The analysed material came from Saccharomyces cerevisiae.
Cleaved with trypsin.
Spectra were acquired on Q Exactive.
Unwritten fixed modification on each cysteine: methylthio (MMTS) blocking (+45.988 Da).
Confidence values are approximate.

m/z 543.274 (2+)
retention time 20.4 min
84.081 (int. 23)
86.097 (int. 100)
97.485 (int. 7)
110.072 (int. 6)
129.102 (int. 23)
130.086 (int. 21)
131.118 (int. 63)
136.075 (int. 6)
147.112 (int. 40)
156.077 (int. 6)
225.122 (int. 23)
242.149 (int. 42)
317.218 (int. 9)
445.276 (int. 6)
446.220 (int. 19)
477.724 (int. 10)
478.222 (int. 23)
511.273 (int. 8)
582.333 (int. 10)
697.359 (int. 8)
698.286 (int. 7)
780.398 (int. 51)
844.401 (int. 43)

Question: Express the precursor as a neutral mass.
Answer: From (m/z − 1.00728) × 2 we get 1084.533 Da.

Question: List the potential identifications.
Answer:
1) LQM[Oxidation]DHQAVK (prob. 0.99)

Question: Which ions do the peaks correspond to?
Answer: 147.11 [y1] | 317.22 [y3] | 445.28 [y4] | 582.33 [y5] | 697.36 [y6] | 844.40 [y7] | 242.15 [b2] | 129.10 [y1-H2O] | 130.09 [y1-NH3] | 780.40 [y7-CH4SO] | 477.72 [y8-H2O++] | 478.22 [y8-NH3++] | 225.12 [b2-NH3] | 511.27 [prec-CH4SO++] | 84.08 [imm. K-NH3] | 86.10 [imm. L/I] | 110.07 [imm. H]

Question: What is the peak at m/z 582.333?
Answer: The peak at m/z 582.333 is assigned to y5, which represents the last 5 residues (HQAVK), charge 1+.

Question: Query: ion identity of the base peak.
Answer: Ion: imm. L/I. m/z: 86.097. Corresponds to the immonium ion of leucine or isoleucine.

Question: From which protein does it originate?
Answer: 5'-3' exoribonuclease 1 (XRN1, P22147), residues 972 to 980.

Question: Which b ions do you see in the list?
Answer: b2.